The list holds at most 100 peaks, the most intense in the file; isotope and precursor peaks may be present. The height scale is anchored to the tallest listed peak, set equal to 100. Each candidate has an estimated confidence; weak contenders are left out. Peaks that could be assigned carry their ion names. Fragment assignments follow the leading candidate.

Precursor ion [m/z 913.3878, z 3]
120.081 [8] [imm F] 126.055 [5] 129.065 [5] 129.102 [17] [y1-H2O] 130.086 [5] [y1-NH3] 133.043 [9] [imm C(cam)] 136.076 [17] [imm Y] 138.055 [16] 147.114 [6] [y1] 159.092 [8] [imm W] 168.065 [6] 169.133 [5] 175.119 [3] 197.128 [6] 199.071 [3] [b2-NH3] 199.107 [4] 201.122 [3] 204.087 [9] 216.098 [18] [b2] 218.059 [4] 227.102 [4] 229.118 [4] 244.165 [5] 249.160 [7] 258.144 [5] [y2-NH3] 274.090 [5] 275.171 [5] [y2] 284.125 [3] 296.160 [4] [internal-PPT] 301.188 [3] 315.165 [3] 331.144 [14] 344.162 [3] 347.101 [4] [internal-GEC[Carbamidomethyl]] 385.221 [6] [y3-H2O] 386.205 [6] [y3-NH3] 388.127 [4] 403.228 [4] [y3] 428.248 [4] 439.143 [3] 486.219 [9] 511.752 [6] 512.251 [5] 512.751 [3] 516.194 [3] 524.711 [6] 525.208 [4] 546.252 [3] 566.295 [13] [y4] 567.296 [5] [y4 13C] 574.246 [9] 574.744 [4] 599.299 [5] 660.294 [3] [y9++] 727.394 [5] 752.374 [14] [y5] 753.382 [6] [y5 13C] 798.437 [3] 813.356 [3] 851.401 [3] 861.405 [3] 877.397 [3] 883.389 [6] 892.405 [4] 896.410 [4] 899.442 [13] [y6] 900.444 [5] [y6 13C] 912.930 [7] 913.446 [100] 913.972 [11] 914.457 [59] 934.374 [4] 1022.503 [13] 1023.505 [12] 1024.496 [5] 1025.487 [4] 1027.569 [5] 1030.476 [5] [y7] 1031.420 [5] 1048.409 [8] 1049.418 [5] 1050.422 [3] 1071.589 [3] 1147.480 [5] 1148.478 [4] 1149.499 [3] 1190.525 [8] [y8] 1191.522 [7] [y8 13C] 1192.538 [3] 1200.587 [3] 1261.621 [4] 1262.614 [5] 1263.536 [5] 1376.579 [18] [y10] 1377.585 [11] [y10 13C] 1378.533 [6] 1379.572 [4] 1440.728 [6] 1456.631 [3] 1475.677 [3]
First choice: TNPPTYSNC[Carbamidomethyl]NNVGEC[Carbamidomethyl]MFWYQQK
Chance of being right: 0.99
PTMs: carbamidomethylation on C9 and carbamidomethylation on C15 | Share of listed intensity explained: 31% | Bond coverage: 11 of 21 | From protein: Ig-like domain-containing protein (A0A8C4FBT1) | Residues: 45-66 | Protein's organism: Dicentrarchus labrax | Neutral mass: 2737.142 Da | Order not fixed by the main ion series: T1-N2, P3-V12

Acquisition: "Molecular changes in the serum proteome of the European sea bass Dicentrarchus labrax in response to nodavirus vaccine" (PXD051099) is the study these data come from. Sample source (organism): Dicentrarchus labrax. Sample details: material: blood serum. The protease here was trypsin. MS used: Orbitrap Exploris 480.